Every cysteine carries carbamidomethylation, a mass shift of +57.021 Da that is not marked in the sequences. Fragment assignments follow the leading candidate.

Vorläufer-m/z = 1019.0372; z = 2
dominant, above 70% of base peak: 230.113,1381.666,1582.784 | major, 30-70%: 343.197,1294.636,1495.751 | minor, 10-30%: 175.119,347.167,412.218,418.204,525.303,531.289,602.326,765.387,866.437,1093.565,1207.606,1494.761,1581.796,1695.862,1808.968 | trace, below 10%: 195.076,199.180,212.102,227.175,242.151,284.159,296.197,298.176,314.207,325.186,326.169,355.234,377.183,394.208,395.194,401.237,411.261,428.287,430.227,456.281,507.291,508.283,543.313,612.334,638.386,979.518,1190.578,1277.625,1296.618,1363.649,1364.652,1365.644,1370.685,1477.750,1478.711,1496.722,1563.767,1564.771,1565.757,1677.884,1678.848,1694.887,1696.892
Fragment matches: y1 (175.119), y3 (347.167), y4 (418.204), y5 (531.289), y6 (602.326), y7 (765.387), y8 (866.437), y9 (979.518), y10 (1093.565), y11 (1207.606), y12 (1294.636), y13 (1381.666), y14 (1494.761), y15 (1581.796), b2 (230.113), b3 (343.197), b4 (456.281), b5 (543.313), y11-NH3 (1190.578), y13-H2O (1363.649), y13-NH3 (1364.652), y15-H2O (1563.767), y15-NH3 (1564.771), b2-H2O (212.102), b3-H2O (325.186), b3-NH3 (326.169), b5-H2O (525.303), b6-H2O (638.386), a4 (428.287), int(LI-CO) (199.180), int(LI) (227.175), int(QL) (242.151), int(LIS-H2O) (296.197), int(LIS) (314.207), int(QLI) (355.234), int(ISLS) (401.237), y13-NH3 isotope (1365.644)
Peptide call: TQLISLSSNNLTYALAGDR
Estimated probability: 99%
Modifications: none
Mass error: +3.0 ppm
Matched intensity: 67%
Bonds covered: 16 of 18
Species: Sordaria macrospora
Residues whose order the peaks leave open: T1-Q2, G17-D18

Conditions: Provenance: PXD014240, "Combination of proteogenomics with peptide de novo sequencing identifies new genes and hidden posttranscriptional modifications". The sample was taken from Sordaria macrospora. Conditions of this sample: strain: R19027 (wild type); genotype: wild type; genome: PRJNA391581; material: mycelium; time: 7 days; medium: BMM liquid medium; method: trypsin digestion, pH 8. The enzyme used for digestion was trypsin.